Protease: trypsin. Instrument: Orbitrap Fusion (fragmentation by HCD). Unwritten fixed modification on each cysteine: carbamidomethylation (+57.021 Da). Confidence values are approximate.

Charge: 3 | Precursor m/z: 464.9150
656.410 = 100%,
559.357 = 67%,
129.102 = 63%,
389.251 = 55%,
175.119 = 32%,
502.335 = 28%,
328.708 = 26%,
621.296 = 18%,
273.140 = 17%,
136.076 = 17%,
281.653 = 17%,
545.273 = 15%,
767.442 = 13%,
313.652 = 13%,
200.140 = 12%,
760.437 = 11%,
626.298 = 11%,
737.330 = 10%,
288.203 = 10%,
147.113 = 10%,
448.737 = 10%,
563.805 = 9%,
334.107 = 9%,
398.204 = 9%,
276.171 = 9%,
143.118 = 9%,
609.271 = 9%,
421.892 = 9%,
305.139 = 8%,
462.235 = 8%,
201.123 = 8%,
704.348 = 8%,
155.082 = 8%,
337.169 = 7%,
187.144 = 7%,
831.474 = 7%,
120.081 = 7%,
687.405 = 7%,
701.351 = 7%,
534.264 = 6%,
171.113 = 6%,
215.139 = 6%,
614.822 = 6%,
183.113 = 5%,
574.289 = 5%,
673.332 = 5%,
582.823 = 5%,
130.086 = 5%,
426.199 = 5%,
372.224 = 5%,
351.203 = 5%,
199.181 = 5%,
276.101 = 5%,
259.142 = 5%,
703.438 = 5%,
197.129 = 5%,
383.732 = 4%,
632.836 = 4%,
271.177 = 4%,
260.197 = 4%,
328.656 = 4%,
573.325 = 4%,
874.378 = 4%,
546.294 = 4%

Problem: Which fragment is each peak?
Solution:
| m/z | ion |
|---|---|
| 175.119 | y1+ +R |
| 288.203 | y2+ +L |
| 389.251 | y3+ +T |
| 502.335 | y4+ +I |
| 559.357 | y5+ +G |
| 656.410 | y6+ +P |
| 328.708 | y6++ |
| 276.171 | b2+ +FK |
| 462.235 | b4+ +GE |
| 609.271 | b5+ +M(+15.99) |
| 305.139 | b5++ |
| 737.330 | b6+ +Q |
| 271.177 | y2-NH3+ |
| 372.224 | y3-NH3+ |
| 767.442 | y7-NH3+ |
| 383.732 | y7-H2O++ |
| 614.822 | y11-NH3++ |
| 259.142 | b2-NH3+ |
| 545.273 | b5-CH4SO+ |
| 673.332 | b6-CH4SO+ |
| 874.378 | b8-NH3+ |
| 143.118 | int GI-CO |
| 155.082 | int PG |
| 171.113 | int GI |
| 187.144 | int IT-CO |
| 197.129 | int IT-H2O |
| 215.139 | int IT |
| 276.101 | int M(+15.99)Q |
| 334.107 | int GEM(+15.99) |
| 120.081 | Imm-F |

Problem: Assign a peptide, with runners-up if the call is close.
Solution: FKGEM(+15.99)QPGITLR
ID confidence: 0.98
Also possible: nothing close

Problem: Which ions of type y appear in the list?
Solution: y1, y2, y3, y4, y5 and y6.